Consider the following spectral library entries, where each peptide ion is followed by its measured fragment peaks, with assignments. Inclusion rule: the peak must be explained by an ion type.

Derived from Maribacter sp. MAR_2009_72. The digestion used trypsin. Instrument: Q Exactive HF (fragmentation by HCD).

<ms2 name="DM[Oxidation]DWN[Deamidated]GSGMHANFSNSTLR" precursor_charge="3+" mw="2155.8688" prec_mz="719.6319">
<m_z>159.091 175.119 199.072 263.070 314.097 360.085 378.096 573.786 677.355 711.333 739.844 788.347 788.846 797.357 824.427 881.886 890.394 938.468 947.914 1009.506 1146.565</m_z>
<i>17 26 24 56 21 9 60 27 24 14 44 14 23 100 22 15 33 41 23 54 29</i>
<label>"Imm-W" "y1" "b2-CH4SO" "b2" "b3-CH4SO" "b3-H2O" "b3" "y10++" "y6" "y13++" "y14++" "y15-H2O++" "y15-NH3++" "y15++" "y7" "y16-NH3++" "y16++" "y8" "y17++" "y9" "y10"</label>
</ms2>
Chance of being right: 99%

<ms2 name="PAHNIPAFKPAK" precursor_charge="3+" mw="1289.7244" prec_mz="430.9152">
<m_z>110.071 120.081 129.102 130.086 141.102 147.112 169.097 200.139 210.602 252.109 276.167 306.155 315.202 316.164 365.193 379.731 392.201 420.198 443.296 444.257 533.283 590.365 661.397 758.454</m_z>
<i>54 98 93 18 39 33 40 12 28 21 100 22 65 29 14 50 14 76 13 21 33 24 25 61</i>
<label>"Imm-H" "Imm-F" "y1-H2O" "y1-NH3" "a2" "y1" "b2" "y2-H2O" "b4++" "internal-HN" "internal-FK" "b3" "y3" "internal-PAF" "internal-HNI" "y7++" "a4" "b4" "y4" "internal-PAFK" "b5" "y5" "y6" "y7"</label>
</ms2>
Chance of being right: 99%